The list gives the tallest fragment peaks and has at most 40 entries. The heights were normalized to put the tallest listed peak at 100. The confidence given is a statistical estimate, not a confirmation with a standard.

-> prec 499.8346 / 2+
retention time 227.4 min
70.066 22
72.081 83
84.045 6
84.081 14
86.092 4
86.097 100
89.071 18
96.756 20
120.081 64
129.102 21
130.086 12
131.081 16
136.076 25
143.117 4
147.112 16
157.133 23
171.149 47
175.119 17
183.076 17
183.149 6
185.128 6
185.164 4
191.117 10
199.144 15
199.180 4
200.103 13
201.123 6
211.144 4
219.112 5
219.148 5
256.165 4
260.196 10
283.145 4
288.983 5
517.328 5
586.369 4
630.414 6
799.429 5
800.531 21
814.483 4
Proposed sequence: VVGILLGSLK
ID confidence: very strong, 99%
Not ruled out: n/a
Mods: none
Precursor error: +1.1 ppm
Source protein: MPN domain-containing protein (TRIADDRAFT_23419, B3RVP1)
Peaks accounted for: 147.112: y1 +K, 260.196: y2 +L, 517.328: y5 +LGS, 630.414: y6 +L, 199.144: b2 +VV, 256.165: b3 +G, 129.102: y1-H2O, 130.086: y1-NH3, 171.149: a2, 201.123: internal SL, 72.081: immonium V, 84.081: immonium K-NH3, 86.097: immonium L/I

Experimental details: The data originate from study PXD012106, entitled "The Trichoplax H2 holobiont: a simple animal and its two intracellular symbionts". The sample was taken from Trichoplax sp. H2. Sample conditions: material: whole animals. The digest was prepared with trypsin. Note that the data were acquired on Q Exactive with HCD fragmentation.